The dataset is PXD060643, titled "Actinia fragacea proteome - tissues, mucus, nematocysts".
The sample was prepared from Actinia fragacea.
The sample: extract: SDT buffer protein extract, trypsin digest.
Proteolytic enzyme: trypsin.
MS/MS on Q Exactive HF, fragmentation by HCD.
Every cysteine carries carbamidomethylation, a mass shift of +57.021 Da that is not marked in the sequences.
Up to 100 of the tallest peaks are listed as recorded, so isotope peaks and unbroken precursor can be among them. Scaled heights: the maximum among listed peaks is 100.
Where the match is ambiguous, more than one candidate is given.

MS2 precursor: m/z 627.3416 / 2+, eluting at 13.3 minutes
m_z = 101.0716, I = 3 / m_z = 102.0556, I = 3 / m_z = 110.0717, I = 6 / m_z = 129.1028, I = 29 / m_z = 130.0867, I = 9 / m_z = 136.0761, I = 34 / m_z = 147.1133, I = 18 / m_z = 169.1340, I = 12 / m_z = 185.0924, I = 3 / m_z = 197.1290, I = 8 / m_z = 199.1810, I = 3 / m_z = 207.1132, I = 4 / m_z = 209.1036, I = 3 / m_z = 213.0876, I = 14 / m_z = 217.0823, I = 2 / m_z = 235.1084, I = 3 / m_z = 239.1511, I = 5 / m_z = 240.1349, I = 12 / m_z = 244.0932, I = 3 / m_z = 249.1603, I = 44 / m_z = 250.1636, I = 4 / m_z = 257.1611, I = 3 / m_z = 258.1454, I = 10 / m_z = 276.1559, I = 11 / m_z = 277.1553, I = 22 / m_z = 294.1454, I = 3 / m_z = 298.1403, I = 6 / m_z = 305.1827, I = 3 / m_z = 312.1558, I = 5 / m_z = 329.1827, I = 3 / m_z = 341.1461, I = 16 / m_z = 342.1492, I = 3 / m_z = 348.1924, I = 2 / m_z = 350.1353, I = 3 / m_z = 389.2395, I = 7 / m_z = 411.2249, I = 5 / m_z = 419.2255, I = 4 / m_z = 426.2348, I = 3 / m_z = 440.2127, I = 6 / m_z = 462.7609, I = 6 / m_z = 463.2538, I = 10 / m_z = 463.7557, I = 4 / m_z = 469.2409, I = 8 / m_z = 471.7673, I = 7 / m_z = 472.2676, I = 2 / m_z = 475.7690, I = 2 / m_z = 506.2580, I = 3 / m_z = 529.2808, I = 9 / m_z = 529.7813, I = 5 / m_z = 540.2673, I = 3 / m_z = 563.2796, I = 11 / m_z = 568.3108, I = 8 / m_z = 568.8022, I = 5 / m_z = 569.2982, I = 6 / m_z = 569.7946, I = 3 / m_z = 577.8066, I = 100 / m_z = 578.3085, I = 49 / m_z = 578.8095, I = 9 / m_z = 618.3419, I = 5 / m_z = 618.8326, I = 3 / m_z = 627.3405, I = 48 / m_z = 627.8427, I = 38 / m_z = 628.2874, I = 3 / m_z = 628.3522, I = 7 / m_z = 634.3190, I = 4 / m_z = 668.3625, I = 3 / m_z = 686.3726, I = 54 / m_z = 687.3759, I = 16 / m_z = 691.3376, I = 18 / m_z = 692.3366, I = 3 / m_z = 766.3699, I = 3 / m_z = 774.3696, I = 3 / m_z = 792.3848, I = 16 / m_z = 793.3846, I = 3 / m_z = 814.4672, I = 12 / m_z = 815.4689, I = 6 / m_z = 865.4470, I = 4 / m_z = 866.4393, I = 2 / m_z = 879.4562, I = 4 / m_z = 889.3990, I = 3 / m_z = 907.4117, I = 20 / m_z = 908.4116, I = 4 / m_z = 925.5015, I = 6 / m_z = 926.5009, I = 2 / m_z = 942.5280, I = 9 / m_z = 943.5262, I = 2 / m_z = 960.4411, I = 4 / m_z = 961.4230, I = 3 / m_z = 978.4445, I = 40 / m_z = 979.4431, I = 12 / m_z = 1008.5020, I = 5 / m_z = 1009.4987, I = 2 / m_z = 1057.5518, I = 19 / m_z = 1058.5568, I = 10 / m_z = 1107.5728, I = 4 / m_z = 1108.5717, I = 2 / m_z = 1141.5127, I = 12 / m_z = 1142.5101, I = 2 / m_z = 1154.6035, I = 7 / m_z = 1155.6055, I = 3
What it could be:
* VPDQKPAEIEK (0.99)
Mods: none | Precursor error: +1.9 ppm | Intensity explained: 66% | Bonds covered: 8 of 10 | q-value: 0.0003 | Precursor neutral mass: 1252.669 Da
Ion assignments: y1 147.1133; y2 276.1559; y3 389.2395; y6 686.3726; y7 814.4672; y8 942.5280; y8 2+ 471.7673; y9 1057.5518; y9 2+ 529.2808; y10 1154.6035; y10 2+ 577.8066; b2 197.1290; b3 312.1558; b4 440.2127; b5 568.3108; b8 865.4470; b10 1107.5728; y1-H2O 129.1028; y1-NH3 130.0867; y2-H2O 258.1454; y6-H2O 668.3625; y8-NH3 925.5015; y8-H2O 2+ 462.7609; y8-NH3 2+ 463.2538; y10-H2O 2+ 568.8022; y10-NH3 2+ 569.2982; b3-H2O 294.1454; a2 169.1340; prec-H2O 2+ 618.3419; prec-NH3 2+ 618.8326; prec 2+ 627.3405; int PD-CO 185.0924; int PD 213.0876; int DQ 244.0932; int QK 257.1611; int PAE 298.1403; int PDQ 341.1461; int PAEI 411.2249; int KPAE 426.2348; int PDQK 469.2409; int PAEIE 540.2673; immonium Q 101.0716; immonium E 102.0556; int PDQ isotope 342.1492; y8-NH3 2+ isotope 463.7557; y8 2+ isotope 472.2676; y9 2+ isotope 529.7813; y10-NH3 2+ isotope 569.7946; y10 2+ isotope 578.3085; y10 2+ 2nd isotope 578.8095; prec 2+ isotope 627.8427; y6 isotope 687.3759; y7 isotope 815.4689; y8-NH3 isotope 926.5009; y8 isotope 943.5262; y9 isotope 1058.5568; b10 isotope 1108.5717; y10 isotope 1155.6055